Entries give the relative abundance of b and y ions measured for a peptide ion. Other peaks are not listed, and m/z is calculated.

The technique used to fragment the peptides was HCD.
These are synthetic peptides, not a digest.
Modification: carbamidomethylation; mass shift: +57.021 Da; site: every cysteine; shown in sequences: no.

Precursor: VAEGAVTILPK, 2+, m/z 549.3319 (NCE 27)
147.113 145 y1
171.113 999 b2
244.166 505 y2
300.155 246 b3
335.729 21 y6²⁺
357.177 63 b4
357.250 222 y3
428.214 151 b5
464.279 115 y9²⁺
470.334 91 y4
499.798 109 y10²⁺
527.282 83 b6
571.381 396 y5
628.330 45 b7
670.450 317 y6
741.487 128 y7
798.508 609 y8
854.498 37 b9
927.551 737 y9
998.588 244 y10

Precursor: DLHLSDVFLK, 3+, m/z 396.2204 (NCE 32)
147.113 999 y1
204.136 78 y3²⁺
260.197 694 y2
366.177 716 b3
407.265 636 y3
479.261 259 b4
506.334 106 y4
566.293 154 b5
681.320 440 b6

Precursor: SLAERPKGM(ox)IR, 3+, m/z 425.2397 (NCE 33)
175.119 83 y1
201.123 88 b2
272.160 6 b3
288.203 14 y2
359.207 10 y6²⁺
435.238 3 y3
437.258 48 y7²⁺
493.758 6 b9²⁺
501.779 114 y8²⁺
537.298 999 y9²⁺
557.304 3 b5
593.840 72 y10²⁺
620.355 6 y5
717.408 43 y6
782.452 7 b7

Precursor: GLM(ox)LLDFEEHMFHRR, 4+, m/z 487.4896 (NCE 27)
171.113 331 b2
175.119 121 y1
295.154 34 y6³⁺
318.148 249 b3
338.168 19 y7³⁺
373.698 22 y5²⁺
430.205 170 y9³⁺
431.232 57 b4
442.227 155 y6²⁺
468.547 146 y10³⁺
506.242 349 y11³⁺
506.748 201 y7²⁺
543.937 224 y12³⁺
571.270 211 y8²⁺
592.948 349 y13³⁺
644.804 371 y9²⁺
702.317 999 y10²⁺
746.388 13 y5
758.859 623 y11²⁺
815.401 68 y12²⁺

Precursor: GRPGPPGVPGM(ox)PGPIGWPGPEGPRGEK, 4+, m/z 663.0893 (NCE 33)
147.113 49 y1
214.130 74 b2
233.132 45 b5²⁺
281.658 25 b6²⁺
310.169 61 b7²⁺
322.180 32 y6²⁺
333.177 19 y3
359.703 134 b8²⁺
368.204 36 b4
408.230 36 b9²⁺
435.227 173 y8²⁺
436.741 88 b10²⁺
463.738 66 y9²⁺
465.257 29 b5
492.925 59 y14³⁺
510.258 206 b11²⁺
511.932 19 y15³⁺
512.265 876 y10²⁺
544.283 193 y16³⁺
562.310 13 b6
586.331 30 y5
587.295 43 b13²⁺
593.294 31 y17³⁺
605.304 63 y11²⁺
619.331 334 b7
633.815 122 y12²⁺
643.352 150 y6
644.653 122 y19³⁺
718.399 999 b8
738.883 203 y14²⁺
767.394 133 y15²⁺
772.395 34 y7
815.920 847 y16²⁺
869.448 119 y8
872.474 164 b10
889.438 25 y17²⁺
890.951 16 b19²⁺
917.949 38 y18²⁺
926.469 169 y9
966.475 101 y19²⁺
1019.509 152 b11
1023.522 674 y10
1173.583 13 b13
1209.601 44 y11
1266.623 108 y12
1476.759 12 y14
1630.834 13 y16

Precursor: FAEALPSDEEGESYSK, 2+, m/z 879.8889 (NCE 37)
147.113 44 y1
219.113 999 b2
234.145 200 y2
348.155 738 b3
397.208 106 y3
419.193 466 b4
484.240 306 y4
532.277 15 b5
613.283 88 y5
614.254 83 y11²⁺
670.304 343 y6
799.347 146 y7
928.389 136 y8
1043.416 87 y9
1130.448 180 y10
1227.501 838 y11
1340.585 52 y12
1411.622 25 y13

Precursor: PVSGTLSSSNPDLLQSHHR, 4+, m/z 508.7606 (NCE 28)
175.119 57 y1
197.128 68 b2
225.122 5 y3²⁺
268.638 3 y4²⁺
284.160 37 b3
312.178 61 y2
332.667 12 y5²⁺
341.182 47 b4
368.197 278 y9³⁺
389.209 22 y6²⁺
406.211 29 y10³⁺
442.230 239 b5
445.751 101 y7²⁺
449.237 38 y3
464.232 12 y12³⁺
493.243 26 y13³⁺
503.265 100 y8²⁺
536.269 74 y4
551.791 999 y9²⁺
555.314 140 b6
608.813 195 y10²⁺
642.346 38 b7
652.329 187 y11²⁺
664.327 73 y5
695.845 176 y12²⁺
729.378 13 b8
739.361 161 y13²⁺
777.411 41 y6
816.410 15 b9
890.495 24 y7
930.453 9 b10
1005.522 10 y8
1102.575 20 y9

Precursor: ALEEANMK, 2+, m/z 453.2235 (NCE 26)
147.113 43 y1
185.128 356 b2
278.153 59 y2
314.171 24 b3
361.163 8 y6²⁺
392.196 56 y3
417.705 72 y7²⁺
463.233 127 y4
592.276 261 y5
721.319 999 y6
834.403 45 y7

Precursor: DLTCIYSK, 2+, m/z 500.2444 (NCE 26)
147.113 52 y1
229.118 277 b2
234.145 122 y2
330.166 50 b3
335.665 19 y5²⁺
386.189 167 y6²⁺
397.208 158 y3
442.731 14 y7²⁺
490.197 11 b4
510.292 128 y4
603.281 9 b5
670.323 319 y5
766.344 3 b6
771.371 999 y6

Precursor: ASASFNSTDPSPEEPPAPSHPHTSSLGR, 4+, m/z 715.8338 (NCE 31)
159.076 30 b2
175.119 13 y1
232.140 7 y2
317.146 24 b4
379.201 7 y7²⁺
392.535 7 y11³⁺
427.728 80 y8²⁺
448.565 49 y13³⁺
464.214 16 b5
480.916 462 y14³⁺
496.257 13 y9²⁺
519.289 13 y5
539.773 7 y10²⁺
578.257 22 b6
588.299 217 y11²⁺
599.296 171 y17³⁺
620.336 38 y6
623.818 67 y12²⁺
660.657 26 y19³⁺
665.289 16 b7
672.344 322 y13²⁺
720.871 999 y14²⁺
757.395 12 y7
766.337 11 b8
785.392 59 y15²⁺
849.913 34 y16²⁺
854.448 130 y8
881.364 70 b9
898.440 126 y17²⁺
941.956 10 y18²⁺
990.482 29 y19²⁺
991.507 28 y9
1065.448 49 b11
1175.592 43 y11
1246.629 11 y12
1343.682 16 y13
1420.586 9 b14
1440.734 12 y14

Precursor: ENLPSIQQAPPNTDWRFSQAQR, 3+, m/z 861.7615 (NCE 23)
175.119 9 y1
244.093 235 b2
357.177 102 b3
539.781 75 y8²⁺
541.262 12 b5
597.294 12 y9²⁺
647.818 13 y10²⁺
654.346 34 b6
704.839 5 y11²⁺
736.374 7 y6
753.366 49 y12²⁺
782.404 27 b7
801.892 999 y13²⁺
837.411 331 y14²⁺
901.440 256 y15²⁺
910.463 29 b8
965.469 522 y16²⁺
981.500 91 b9
1022.011 87 y17²⁺
1065.527 104 y18²⁺
1078.553 35 b10
1078.554 35 y8
1105.535 30 b19²⁺
1114.054 716 y19²⁺
1170.596 34 y20²⁺

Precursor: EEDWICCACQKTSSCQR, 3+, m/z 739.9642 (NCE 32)
175.119 60 y1
259.092 32 b2
374.119 79 b3
463.208 16 y3
550.240 70 y4
577.756 999 y9²⁺
613.274 89 y10²⁺
637.272 117 y5
693.290 164 y11²⁺
738.320 136 y6
773.305 751 y12²⁺
829.847 320 y13²⁺
866.415 80 y7
922.887 70 y14²⁺
980.400 178 y15²⁺
994.473 57 y8
1154.504 571 y9

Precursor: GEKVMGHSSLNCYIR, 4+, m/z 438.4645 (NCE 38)
144.605 15 y2²⁺
175.119 779 y1
187.071 92 b2
288.203 999 y2
306.152 38 y4²⁺
315.166 63 b3
370.181 109 b7²⁺
413.697 77 b8²⁺
414.235 102 b4
451.266 377 y3
457.213 64 b9²⁺
513.755 18 b10²⁺
545.275 19 b5
570.777 15 b11²⁺
602.297 73 b6
611.297 159 y4
725.340 15 y5
739.356 34 b7
913.420 24 b9